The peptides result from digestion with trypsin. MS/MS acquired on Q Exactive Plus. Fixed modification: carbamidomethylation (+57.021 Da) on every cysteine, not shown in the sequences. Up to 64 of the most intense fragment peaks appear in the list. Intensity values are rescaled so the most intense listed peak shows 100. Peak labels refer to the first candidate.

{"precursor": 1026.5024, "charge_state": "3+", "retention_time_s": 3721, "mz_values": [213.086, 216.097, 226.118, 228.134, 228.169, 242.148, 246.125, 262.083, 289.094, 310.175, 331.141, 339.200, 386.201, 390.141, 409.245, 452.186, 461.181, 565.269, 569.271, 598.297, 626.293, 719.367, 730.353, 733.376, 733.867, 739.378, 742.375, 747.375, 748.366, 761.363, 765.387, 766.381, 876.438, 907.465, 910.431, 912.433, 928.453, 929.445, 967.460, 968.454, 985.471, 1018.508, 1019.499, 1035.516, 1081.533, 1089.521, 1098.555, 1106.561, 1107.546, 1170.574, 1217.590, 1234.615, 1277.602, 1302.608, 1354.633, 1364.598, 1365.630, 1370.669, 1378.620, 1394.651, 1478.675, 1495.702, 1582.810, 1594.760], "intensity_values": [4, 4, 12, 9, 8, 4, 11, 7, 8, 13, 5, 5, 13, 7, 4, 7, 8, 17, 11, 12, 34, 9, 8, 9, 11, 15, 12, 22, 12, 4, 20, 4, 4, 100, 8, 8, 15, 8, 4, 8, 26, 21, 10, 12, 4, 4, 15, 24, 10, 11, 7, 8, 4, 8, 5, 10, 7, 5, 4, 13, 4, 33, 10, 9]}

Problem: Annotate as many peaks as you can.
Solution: 310.175 (y2+ +YK); 409.245 (y3+ +V); 569.271 (y4+ +C); 626.293 (y5+ +G); 739.378 (y6+ +L); 907.465 (y8+ +PA); 1035.516 (y9+ +Q); 1106.561 (y10+ +A); 1234.615 (y11+ +Q); 1394.651 (y12+ +C); 1495.702 (y13+ +T); 1594.760 (y14+ +V); 452.186 (b4+); 565.269 (b5+ +I); 765.387 (b7+ +TV); 928.453 (b8+ +Y); 985.471 (b9+ +G); 1098.555 (b10+ +I); 1370.669 (b13+ +GTN); 742.375 (b14++ +L); 1582.810 (b15+ +V); 1018.508 (y9-NH3+); 1089.521 (y10-NH3+); 1217.590 (y11-NH3+); 1478.675 (y13-NH3+); 747.375 (b7-H2O+); 910.431 (b8-H2O+); 967.460 (b9-H2O+); 968.454 (b9-NH3+); 1081.533 (b10-NH3+); 733.376 (b14-H2O++); 733.867 (b14-NH3++); 216.097 (a2+); 226.118 (internal QP); 228.134 (internal NL); 242.148 (internal ALG); 262.083 (internal TC); 289.094 (internal CQ); 331.141 (internal LGC); 339.200 (internal PALG); 386.201 (internal IGTN); 390.141 (internal TCQ); 461.181 (internal TCQA); 598.297 (internal PALGCV)

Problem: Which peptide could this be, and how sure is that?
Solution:
1. QDHAITVYGIGTNLVTCQAQPALGCVYK, probability 90%